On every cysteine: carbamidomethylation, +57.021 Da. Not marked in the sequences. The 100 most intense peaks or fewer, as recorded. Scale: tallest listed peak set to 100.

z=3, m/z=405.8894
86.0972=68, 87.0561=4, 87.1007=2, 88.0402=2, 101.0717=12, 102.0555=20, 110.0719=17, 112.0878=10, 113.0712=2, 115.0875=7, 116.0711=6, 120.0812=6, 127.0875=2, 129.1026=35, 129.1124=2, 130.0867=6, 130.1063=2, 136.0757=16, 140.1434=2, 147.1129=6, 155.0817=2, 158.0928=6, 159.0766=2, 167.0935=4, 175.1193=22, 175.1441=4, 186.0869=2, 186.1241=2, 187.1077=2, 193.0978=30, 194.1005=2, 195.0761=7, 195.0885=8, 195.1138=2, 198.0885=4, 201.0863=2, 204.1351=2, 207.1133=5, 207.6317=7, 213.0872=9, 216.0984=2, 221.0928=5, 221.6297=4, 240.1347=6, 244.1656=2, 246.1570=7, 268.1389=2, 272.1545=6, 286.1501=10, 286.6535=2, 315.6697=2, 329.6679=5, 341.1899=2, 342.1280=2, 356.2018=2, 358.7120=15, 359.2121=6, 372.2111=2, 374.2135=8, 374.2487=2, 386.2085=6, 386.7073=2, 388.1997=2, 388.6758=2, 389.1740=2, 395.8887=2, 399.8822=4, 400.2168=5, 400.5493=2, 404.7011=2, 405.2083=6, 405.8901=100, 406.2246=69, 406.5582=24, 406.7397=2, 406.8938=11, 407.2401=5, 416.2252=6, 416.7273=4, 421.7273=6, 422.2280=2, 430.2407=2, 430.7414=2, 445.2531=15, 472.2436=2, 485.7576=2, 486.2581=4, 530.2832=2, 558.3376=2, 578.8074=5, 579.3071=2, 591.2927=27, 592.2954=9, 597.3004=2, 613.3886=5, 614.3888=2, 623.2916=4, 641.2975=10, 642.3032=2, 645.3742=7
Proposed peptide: RREESLAQAR
How sure: 0.99
Mods: none
Error: -1.3 ppm
Measured neutral mass: 1214.646 Da
Order taken from the database: R2-E3
Peak annotations:
86.0972: imm. L/I
87.1007: imm. L/I isotope
101.0717: imm. Q
102.0555: imm. E
112.0878: imm. R-NH3
129.1124: a1
158.0928: y1-NH3
175.1193: y1
221.6297: b3(2+)
246.1570: y2
286.1501: b4(2+)
286.6535: b4(2+) isotope
329.6679: b5(2+)
356.2018: y3-H2O
374.2135: y3
386.2085: b6(2+)
386.7073: b6(2+) isotope
399.8822: p-H2O(3+)
400.2168: p-NH3(3+)
400.5493: p-NH3(3+) isotope
405.8901: p(3+)
406.2246: p(3+) isotope
406.5582: p(3+) 2nd isotope
406.8938: p(3+) 3rd isotope
421.7273: b7(2+)
422.2280: b7(2+) isotope
445.2531: y4
485.7576: b8(2+)
530.2832: y9(2+)
558.3376: y5
641.2975: b5-NH3
642.3032: b5-NH3 isotope
645.3742: y6

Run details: Protease for the digest: trypsin. Fragmentation by HCD; spectra measured on Q Exactive HF.